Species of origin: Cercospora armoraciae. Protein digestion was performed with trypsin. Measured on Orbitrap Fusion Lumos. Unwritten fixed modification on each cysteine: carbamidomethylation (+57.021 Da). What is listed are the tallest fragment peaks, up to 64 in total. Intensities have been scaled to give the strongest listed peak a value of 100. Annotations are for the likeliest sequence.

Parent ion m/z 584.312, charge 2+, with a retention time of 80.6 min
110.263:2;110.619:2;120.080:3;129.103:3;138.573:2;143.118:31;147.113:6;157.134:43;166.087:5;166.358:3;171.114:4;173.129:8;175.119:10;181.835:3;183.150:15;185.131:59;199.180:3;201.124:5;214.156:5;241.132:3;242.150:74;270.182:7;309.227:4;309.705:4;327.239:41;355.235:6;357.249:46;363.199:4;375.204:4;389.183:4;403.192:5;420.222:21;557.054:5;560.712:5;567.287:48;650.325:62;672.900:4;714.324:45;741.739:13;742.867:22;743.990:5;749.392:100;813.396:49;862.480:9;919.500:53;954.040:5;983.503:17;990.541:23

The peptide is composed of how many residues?
It contains 11 residues.

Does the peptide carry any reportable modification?
Yes, list oxidation on M6.

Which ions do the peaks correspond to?
175.119 (y_1); 363.199 (y_3); 420.222 (y_4); 567.287 (y_5); 714.324 (y_6); 813.396 (y_7); 983.503 (y_9); 185.131 (b_2); 242.150 (b_3); 355.235 (b_4); 403.192 (y_4-NH3); 650.325 (y_6-CH4SO); 749.392 (y_7-CH4SO); 862.480 (y_8-CH4SO); 919.500 (y_9-CH4SO); 990.541 (y_10-CH4SO); 157.134 (a_2); 214.156 (a_3); 327.239 (a_4); 143.118 (GI-CO internal); 171.114 (GI internal); 270.182 (GIV internal); 120.080 (F immonium)

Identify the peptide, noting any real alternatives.
  LAGIVM[+15.9949]FGSTR [99%]

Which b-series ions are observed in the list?
b2, b3 and b4.

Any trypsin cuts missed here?
No, none.